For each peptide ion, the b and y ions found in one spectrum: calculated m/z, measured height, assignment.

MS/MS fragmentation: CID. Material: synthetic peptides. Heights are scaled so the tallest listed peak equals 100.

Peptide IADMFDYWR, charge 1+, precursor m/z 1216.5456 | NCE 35
```
524.262(35) = y3
639.289(2) = y4
786.357(2) = y5
856.355(2) = b7
917.397(100) = y6
1032.424(8) = y7
1042.434(2) = b8
```

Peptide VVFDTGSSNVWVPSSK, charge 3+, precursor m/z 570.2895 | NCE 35
```
199.144(10) = b2
209.618(2) = y4^2
259.153(2) = y5^2
346.213(3) = b3
352.192(9) = y6^2
401.727(4) = y7^2
418.230(30) = y4
458.748(4) = y8^2
461.239(4) = b4
502.264(3) = y9^2
517.298(18) = y5
545.780(2) = y10^2
562.287(8) = b5
574.291(2) = y11^2
619.309(2) = b6
624.815(7) = y12^2
682.328(5) = y13^2
703.377(59) = y6
706.341(3) = b7
755.862(100) = y14^2
793.373(2) = b8
802.446(4) = y7
805.396(3) = y15^2
907.416(21) = b9
1006.484(12) = b10
1192.563(5) = b11
```

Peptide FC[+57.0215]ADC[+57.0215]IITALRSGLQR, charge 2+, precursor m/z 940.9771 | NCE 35
```
308.106(1) = b2
473.283(3) = y4
494.170(2) = b4
501.296(1) = y9^2
557.838(2) = y10^2
560.315(8) = y5
614.380(3) = y11^2
654.201(2) = b5
694.396(100) = y12^2
733.350(1) = b13^2
751.909(5) = y13^2
767.285(7) = b6
787.428(4) = y14^2
829.500(1) = y7
867.443(2) = y15^2
880.369(1) = b7
900.537(3) = y8
1001.585(2) = y9
1114.669(2) = y10
1321.639(5) = b11
1408.671(2) = b12
1578.777(2) = b14
1706.835(7) = b15
```

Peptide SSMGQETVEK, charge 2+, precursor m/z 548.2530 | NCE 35
```
175.071(5) = b2
276.155(6) = y2
306.112(3) = b3
363.133(6) = b4
367.190(2) = y6^2
375.224(9) = y3
395.701(1) = y7^2
461.221(100) = y8^2
476.271(17) = y4
491.192(6) = b5
504.737(9) = y9^2
605.314(20) = y5
620.234(5) = b6
721.282(16) = b7
733.373(13) = y6
790.394(70) = y7
820.351(4) = b8
921.435(20) = y8
949.393(24) = b9
```

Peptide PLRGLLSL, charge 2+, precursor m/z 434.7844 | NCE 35
```
132.102(8) = y1
211.144(4) = b2
212.637(2) = b4^2
219.134(54) = y2
269.179(5) = b5^2
325.721(22) = b6^2
332.218(8) = y3
367.245(7) = b3
369.237(80) = b7^2
424.267(1) = b4
502.324(2) = y5
537.351(25) = b5
650.435(100) = b6
658.425(14) = y6
737.467(41) = b7
771.509(5) = y7
```